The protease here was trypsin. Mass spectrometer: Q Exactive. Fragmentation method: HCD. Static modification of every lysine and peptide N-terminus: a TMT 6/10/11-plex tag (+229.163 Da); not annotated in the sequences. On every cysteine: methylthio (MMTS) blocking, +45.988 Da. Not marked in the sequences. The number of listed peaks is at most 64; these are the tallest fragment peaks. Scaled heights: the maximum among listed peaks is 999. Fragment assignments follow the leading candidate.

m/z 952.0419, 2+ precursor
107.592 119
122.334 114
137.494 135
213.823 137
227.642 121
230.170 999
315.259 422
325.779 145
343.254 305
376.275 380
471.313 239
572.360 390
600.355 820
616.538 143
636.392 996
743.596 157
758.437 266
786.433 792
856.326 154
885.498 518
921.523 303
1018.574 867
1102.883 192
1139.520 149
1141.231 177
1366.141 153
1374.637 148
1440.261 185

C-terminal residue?
Lysine, i.e. K.

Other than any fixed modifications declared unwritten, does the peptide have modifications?
No, there is none to report.

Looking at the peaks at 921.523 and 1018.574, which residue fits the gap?
The peaks are 97.051 apart, matching proline (P) with residue mass 97.053.

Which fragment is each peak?
376.275: y1 +K; 636.392: y3 +PY; 921.523: y6 +PST; 1018.574: y7 +P; 343.254: b1 +I; 471.313: b2 +Q; 600.355: b3 +E; 786.433: b4 +W; 885.498: b5 +V; 315.259: a1; 572.360: a3; 758.437: a4; 230.170: tag ion

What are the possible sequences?
IQEWVPPSTPYK, 99%